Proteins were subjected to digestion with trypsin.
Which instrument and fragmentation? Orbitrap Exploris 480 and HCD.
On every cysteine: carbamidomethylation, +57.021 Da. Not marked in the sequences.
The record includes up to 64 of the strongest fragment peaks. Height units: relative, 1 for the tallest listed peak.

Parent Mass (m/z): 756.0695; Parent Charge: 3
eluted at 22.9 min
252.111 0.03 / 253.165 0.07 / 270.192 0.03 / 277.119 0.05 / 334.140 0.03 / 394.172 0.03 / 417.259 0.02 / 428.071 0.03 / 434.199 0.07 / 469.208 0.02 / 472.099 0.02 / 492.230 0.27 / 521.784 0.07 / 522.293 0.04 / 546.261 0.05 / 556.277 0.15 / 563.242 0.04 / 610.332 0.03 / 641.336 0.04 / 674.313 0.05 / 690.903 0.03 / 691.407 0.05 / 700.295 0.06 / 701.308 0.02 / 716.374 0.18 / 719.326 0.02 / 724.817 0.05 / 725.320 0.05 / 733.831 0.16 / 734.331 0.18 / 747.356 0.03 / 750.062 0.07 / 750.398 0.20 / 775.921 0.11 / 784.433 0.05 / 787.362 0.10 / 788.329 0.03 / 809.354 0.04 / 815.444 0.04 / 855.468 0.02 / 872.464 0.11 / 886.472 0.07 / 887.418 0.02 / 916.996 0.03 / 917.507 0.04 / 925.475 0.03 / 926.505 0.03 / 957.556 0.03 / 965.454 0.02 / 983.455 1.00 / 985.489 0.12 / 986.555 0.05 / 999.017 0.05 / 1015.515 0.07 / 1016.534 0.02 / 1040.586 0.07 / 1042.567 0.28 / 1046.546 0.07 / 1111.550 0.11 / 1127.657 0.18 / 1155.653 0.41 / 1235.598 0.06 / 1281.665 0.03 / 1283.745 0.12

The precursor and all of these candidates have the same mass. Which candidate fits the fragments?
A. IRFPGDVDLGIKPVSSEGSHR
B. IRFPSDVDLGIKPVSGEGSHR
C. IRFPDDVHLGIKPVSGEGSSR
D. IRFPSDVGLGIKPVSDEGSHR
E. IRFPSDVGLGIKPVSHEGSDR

Candidate E.

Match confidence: almost certain, 99%
Fragment assignments: 253.165 b2-NH3; 270.192 b2; 394.172 y7(2+); 417.259 b3; 434.199 y4; 492.230 y9(2+); 521.784 b10(2+); 556.277 y10(2+); 563.242 y5; 641.336 y12(2+); 690.903 b13(2+); 691.407 b13(2+) iso1; 700.295 y6; 716.374 b6; 750.062 parent-H2O(3+); 750.398 parent-NH3(3+); 775.921 y15(2+); 815.444 b7; 872.464 b8; 916.996 b17(2+); 925.475 y18(2+); 965.454 y9-H2O; 983.455 y9; 999.017 y19(2+); 1042.567 b10; 1046.546 b20(2+); 1111.550 y10; 1127.657 a11; 1155.653 b11; 1281.665 y12; 1283.745 b12
Likely interfering peptide: FEGYEVLQAQDGR/2 at m/z 756.36, with 277.119 b2; 334.140 b3; 546.261 y5; 886.472 y8; 1015.515 y9; 1235.598 y11